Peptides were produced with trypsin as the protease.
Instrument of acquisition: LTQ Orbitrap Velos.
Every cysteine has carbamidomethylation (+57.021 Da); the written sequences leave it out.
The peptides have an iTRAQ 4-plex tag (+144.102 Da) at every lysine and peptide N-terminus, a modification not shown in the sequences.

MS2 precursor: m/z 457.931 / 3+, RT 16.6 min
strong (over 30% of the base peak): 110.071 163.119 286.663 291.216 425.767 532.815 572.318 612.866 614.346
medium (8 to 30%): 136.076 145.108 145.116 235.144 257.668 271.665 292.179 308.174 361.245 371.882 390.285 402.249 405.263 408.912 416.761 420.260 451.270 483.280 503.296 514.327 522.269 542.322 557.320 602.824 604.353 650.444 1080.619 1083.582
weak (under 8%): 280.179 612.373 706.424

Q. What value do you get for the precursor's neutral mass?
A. Neutral mass: 1370.771 Da; formula: (m/z − 1.00728) × 3.

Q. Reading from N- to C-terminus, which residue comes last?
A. It is lysine (K).

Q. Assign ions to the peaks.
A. 291.216 = y1 +K, 650.444 = y3 +SK, 361.245 = y4^2 +A, 425.767 = y5^2 +E, 483.280 = y6^2 +D, 532.815 = y7^2 +V, 308.174 = b1 +Y, 522.269 = b3 +VD, 416.761 = y5-18^2, 280.179 = a1, 136.076 = Imm-Y

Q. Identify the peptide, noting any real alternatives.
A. YVDEASKK
Estimated probability: 0.99

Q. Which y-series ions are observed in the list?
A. y1, y3, y4, y5, y6 and y7.

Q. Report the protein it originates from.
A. Small ribosomal subunit protein uS9 (RPS16, P62249), residues 99 to 106.

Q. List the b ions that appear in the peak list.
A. b1 and b3.